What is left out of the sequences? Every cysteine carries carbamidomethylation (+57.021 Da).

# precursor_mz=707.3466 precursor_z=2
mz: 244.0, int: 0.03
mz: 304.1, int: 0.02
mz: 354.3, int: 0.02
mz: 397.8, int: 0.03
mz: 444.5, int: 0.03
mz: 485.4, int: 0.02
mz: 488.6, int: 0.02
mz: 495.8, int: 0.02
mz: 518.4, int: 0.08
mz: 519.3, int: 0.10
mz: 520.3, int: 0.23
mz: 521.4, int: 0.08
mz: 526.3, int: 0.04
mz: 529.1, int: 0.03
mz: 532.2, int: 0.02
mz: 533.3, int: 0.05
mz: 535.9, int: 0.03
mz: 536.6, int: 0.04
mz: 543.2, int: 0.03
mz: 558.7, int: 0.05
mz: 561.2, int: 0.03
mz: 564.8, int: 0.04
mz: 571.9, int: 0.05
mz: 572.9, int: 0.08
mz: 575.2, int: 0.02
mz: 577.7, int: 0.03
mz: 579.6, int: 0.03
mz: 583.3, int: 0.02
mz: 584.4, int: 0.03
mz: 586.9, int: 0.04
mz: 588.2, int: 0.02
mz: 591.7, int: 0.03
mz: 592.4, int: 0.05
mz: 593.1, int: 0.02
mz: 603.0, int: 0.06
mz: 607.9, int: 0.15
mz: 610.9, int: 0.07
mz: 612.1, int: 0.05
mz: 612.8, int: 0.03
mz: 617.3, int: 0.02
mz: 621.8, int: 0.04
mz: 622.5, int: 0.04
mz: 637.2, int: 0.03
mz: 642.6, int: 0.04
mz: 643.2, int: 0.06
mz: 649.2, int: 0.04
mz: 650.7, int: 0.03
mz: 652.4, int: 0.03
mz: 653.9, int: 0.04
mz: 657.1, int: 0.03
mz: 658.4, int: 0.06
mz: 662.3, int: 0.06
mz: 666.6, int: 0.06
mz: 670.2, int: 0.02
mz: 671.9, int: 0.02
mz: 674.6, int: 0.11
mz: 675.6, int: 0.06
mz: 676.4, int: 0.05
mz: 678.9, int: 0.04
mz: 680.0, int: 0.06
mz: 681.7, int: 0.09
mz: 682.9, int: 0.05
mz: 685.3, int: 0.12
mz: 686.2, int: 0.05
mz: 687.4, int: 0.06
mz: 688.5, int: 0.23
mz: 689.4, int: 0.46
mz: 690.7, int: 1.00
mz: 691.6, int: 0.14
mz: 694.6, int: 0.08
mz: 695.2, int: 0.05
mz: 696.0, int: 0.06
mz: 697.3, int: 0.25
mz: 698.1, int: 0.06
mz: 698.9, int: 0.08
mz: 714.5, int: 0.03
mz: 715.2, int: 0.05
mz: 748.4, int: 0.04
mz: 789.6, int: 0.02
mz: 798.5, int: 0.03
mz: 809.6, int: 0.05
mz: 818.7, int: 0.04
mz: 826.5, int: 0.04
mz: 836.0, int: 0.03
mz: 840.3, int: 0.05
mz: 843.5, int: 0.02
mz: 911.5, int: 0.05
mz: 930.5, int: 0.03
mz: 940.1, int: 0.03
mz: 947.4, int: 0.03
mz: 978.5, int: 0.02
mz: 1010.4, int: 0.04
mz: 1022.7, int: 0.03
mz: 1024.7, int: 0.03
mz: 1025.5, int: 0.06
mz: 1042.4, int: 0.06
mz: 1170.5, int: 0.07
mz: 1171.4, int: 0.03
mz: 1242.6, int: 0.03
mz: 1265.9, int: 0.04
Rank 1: EIEDNQEALQPK
Chance of being right: 0.90
Monoisotopic mass: 1412.6783 Da; Backbone bonds with an ion: 3 of 11; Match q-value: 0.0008; Species: Ceratopteris richardii; Stretches of unproven order: E1-Q6, E7-A8, L9-Q10, P11-K12
Peak annotations:
244.0 y2
485.4 y4
583.3 b5-H2O
685.3 y6
686.2 y6 isotope
840.3 b7-H2O
1170.5 b10

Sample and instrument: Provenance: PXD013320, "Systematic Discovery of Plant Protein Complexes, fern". The biological source of the sample is Ceratopteris richardii. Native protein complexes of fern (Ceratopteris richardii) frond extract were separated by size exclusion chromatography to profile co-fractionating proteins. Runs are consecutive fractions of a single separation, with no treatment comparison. Conditions of this sample: run type: fraction series; material: frond extract; extract: native extract, size exclusion chromatography. Proteins were cut into peptides with trypsin. MS used: Orbitrap Fusion. Fragments were measured at unit resolution, so match them within 0.5 m/z.